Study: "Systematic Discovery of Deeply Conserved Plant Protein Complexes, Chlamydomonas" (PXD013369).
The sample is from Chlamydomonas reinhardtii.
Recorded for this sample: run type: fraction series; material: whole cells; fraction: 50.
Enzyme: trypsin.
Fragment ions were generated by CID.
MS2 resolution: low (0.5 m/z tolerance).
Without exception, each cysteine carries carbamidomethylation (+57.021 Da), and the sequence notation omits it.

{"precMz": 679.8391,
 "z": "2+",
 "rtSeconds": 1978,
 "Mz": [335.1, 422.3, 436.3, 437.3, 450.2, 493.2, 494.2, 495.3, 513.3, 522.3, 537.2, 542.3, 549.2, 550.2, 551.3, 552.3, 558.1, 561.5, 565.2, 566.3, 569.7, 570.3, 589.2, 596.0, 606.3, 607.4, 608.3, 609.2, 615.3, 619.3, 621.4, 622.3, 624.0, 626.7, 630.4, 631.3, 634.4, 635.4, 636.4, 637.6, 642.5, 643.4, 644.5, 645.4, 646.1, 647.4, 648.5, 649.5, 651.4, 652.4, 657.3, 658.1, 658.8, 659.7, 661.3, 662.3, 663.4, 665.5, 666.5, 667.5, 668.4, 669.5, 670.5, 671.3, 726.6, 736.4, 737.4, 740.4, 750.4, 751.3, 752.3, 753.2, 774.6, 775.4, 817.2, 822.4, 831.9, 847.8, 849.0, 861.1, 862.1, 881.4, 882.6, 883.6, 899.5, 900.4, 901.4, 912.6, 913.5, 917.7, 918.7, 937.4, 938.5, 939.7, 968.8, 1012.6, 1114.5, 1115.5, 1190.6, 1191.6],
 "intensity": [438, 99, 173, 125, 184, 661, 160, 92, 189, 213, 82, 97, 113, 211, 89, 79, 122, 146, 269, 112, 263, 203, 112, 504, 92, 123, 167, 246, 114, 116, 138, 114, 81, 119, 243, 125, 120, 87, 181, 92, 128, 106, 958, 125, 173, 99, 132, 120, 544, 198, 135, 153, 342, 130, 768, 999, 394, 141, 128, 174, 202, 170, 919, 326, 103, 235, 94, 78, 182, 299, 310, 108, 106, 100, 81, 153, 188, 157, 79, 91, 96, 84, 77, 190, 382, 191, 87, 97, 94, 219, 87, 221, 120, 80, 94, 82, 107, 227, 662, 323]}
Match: APPGVDAAAYEAAR - 99%
PTMs: none | Chemical formula: C59H91N17O20 | Theoretical neutral mass: 1357.6626 Da | Precursor mass error: +0.7 ppm | Bond coverage: 6 of 13 | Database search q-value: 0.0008 | Protein's organism: Chlamydomonas reinhardtii | Measured neutral mass: 1357.664 Da
Fragment assignments:
y(5): 609.2
y(7): 751.3
y(8): 822.4
y(9): 937.4
y(12): 1190.6
y(12)++: 596.0
y(13)++: 644.5
b(5): 422.3
b(6): 537.2
b(7): 608.3
b(9): 750.4
b(8)-H2O: 661.3
p-H2O++: 670.5
y(9) isotope: 938.5
y(12) isotope: 1191.6